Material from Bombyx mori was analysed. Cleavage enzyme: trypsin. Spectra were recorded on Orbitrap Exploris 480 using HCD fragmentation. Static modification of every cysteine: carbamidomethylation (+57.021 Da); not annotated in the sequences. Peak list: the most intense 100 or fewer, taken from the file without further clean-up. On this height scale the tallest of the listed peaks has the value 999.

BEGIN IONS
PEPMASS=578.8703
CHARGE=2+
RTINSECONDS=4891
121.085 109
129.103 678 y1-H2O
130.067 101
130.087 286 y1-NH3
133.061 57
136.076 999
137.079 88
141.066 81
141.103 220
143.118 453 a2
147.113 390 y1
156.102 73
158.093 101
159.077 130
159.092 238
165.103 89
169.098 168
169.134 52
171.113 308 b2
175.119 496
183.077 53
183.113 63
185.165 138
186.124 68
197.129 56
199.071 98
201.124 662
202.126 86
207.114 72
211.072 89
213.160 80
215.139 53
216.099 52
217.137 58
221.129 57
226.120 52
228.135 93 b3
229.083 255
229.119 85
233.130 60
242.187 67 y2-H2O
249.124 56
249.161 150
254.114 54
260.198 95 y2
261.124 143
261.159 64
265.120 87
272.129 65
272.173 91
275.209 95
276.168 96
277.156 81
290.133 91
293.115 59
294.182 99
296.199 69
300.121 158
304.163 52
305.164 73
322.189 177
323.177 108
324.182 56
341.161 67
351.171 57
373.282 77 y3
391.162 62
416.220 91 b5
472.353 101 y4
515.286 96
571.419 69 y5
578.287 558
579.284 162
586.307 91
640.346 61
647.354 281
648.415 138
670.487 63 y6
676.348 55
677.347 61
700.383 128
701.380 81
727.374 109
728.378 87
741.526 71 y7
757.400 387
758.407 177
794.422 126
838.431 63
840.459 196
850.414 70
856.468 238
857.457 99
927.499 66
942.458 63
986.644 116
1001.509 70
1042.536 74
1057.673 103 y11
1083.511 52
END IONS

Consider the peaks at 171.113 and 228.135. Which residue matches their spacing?
Difference 57.022, in line with glycine (G) (residue mass 57.021).

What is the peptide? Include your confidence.
1) VAGSTAVVVLIK 0.99

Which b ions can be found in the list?
b2, b3 and b5.

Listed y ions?
y1, y2, y3, y4, y5, y6, y7 and y11.